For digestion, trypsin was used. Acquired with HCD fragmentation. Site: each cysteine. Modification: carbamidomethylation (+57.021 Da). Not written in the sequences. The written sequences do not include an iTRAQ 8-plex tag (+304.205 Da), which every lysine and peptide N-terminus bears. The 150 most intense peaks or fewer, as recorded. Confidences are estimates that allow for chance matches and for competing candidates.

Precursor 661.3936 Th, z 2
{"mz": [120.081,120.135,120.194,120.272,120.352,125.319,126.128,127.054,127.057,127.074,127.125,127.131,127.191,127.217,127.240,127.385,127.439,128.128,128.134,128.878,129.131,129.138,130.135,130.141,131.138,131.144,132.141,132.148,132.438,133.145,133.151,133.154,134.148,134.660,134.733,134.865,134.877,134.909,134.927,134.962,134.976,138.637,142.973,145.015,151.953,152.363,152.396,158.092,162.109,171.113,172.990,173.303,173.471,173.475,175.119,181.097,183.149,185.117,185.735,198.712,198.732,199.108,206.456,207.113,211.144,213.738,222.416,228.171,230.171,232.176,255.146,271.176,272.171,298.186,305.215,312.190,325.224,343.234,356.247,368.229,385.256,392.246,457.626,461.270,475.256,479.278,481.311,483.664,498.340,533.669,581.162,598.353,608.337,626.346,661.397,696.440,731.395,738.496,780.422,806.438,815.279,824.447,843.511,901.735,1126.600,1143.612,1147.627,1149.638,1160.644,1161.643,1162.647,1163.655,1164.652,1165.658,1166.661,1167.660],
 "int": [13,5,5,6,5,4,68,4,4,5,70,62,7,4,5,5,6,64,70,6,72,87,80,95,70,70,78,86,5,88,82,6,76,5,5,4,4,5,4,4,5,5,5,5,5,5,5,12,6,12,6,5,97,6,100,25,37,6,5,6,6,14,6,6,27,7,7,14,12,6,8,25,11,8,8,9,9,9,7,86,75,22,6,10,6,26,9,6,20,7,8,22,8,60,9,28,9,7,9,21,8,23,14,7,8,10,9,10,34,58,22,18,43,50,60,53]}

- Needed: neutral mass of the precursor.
  That works out to 1320.773 Da: (m/z − 1.00728) × 2.

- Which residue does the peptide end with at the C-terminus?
  It is arginine (R).

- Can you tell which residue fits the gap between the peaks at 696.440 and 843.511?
  Gap 147.071: phenylalanine (F), residue mass 147.068.

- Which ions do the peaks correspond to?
  158.092 -> y1-NH3, 175.119 -> y1, 271.176 -> y2-NH3, 305.215 -> intact tag, 312.190 -> internal PTI, 368.229 -> y3-NH3, 385.256 -> y3, 392.246 -> b1, 461.270 -> b2-H2O, 479.278 -> b2, 481.311 -> y4-NH3, 498.340 -> y4, 598.353 -> a3, 608.337 -> b3-H2O, 626.346 -> b3, 661.397 -> precursor 2+, 696.440 -> y6, 806.438 -> b5-H2O, 824.447 -> b5, 843.511 -> y7

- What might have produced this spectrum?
  SSFPTIPLR
Estimated probability: 99%

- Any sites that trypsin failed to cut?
  It has none.

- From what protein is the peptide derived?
  Nuclear GTP-binding protein NUG1 (NUG1, P40010), residues 232 to 240.